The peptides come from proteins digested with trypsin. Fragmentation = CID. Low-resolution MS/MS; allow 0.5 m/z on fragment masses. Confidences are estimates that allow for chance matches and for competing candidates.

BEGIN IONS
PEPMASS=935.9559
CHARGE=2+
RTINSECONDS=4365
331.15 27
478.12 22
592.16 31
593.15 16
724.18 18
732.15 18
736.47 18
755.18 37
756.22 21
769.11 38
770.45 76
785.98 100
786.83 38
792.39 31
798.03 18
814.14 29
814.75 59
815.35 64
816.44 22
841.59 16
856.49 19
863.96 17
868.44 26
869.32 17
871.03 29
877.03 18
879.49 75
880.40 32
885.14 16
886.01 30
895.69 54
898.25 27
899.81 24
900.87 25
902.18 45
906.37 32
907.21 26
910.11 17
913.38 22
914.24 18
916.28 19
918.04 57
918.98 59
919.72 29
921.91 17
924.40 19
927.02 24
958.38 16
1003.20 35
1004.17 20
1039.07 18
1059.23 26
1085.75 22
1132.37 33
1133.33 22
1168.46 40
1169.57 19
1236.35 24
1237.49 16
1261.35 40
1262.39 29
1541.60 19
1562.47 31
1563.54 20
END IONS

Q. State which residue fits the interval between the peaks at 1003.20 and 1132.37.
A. Taking the difference yields 129.17, in agreement with glutamate (E), residue mass 129.04.

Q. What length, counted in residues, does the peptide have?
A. Length: 15 residues.

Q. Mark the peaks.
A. 331.15 y3; 478.12 y4; 592.16 y5; 755.18 y6; 902.18 y7; 1003.20 y8; 1132.37 y9; 1261.35 y10; 724.18 y11^2; 879.49 y14^2; 927.02 prec-H2O^2; 756.22 y6 isotope; 1004.17 y8 isotope; 1133.33 y9 isotope

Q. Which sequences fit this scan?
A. IPVNWEETFYNFPSK - 99%

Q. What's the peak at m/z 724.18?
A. The annotation at m/z 724.18 is y11^2, which stands for the last 11 residues (WEETFYNFPSK), charge 2+.

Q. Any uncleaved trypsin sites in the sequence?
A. It has none.

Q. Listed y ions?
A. y3, y4, y5, y6, y7, y8, y9, y10, y11 and y14.